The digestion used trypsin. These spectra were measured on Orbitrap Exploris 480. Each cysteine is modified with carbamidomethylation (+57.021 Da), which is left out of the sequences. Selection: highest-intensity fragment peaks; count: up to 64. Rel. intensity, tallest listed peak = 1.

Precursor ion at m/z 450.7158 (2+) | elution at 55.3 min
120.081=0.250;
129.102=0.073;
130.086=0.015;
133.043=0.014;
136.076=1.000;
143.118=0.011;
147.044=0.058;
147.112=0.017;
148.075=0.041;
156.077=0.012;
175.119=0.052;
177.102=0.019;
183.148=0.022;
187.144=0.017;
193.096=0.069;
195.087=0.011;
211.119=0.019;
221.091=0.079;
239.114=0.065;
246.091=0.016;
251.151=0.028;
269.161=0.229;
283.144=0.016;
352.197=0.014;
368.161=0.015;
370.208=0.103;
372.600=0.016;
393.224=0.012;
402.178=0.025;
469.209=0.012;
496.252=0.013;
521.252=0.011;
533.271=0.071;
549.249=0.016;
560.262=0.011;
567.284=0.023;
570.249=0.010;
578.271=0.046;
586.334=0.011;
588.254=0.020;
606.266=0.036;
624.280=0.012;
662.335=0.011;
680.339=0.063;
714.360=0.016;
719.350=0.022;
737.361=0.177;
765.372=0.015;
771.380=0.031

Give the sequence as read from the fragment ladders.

Taking the precursor at m/z 450.7158 with its charge of 2+, we get a neutral mass of 899.417 Da.

Starting from water plus a proton (19.018), the y series reads from the C-terminus:
y2 269.161: +250.143 = a gap consistent with H + L/I
y3 370.208: +101.047 = T
y4 533.271: +163.063 = Y
y5 680.339: +147.068 = F
y6 737.361: +57.022 = G
MH+ exceeds the last y ion by 163.06, corresponding to Y

b series (read from the N-terminus; start 1.007, a proton):
b2 221.091: +220.084 = a gap consistent with G + Y
b3 368.161: +147.070 = F

Reading, N- to C-terminus: YGFYT[250.143 Da] (unresolved stretches are given as masses).

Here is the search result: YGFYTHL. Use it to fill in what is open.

- HL: calculated 250.143, observed 250.143
Its calculated mass is 899.418 Da, and the precursor gives 899.417.

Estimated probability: 99%
Fragment matches: 269.161 (y2), 370.208 (y3), 533.271 (y4), 680.339 (y5), 737.361 (y6), 221.091 (b2), 368.161 (b3), 251.151 (y2-H2O), 352.197 (y3-H2O), 662.335 (y5-H2O), 719.350 (y6-H2O), 193.096 (a2), 211.119 (int(TH-CO)), 239.114 (int(TH)), 402.178 (int(YTH)), 469.209 (int(GFYT)), 549.249 (int(FYTH)), 120.081 (imm(F)), 136.076 (imm(Y))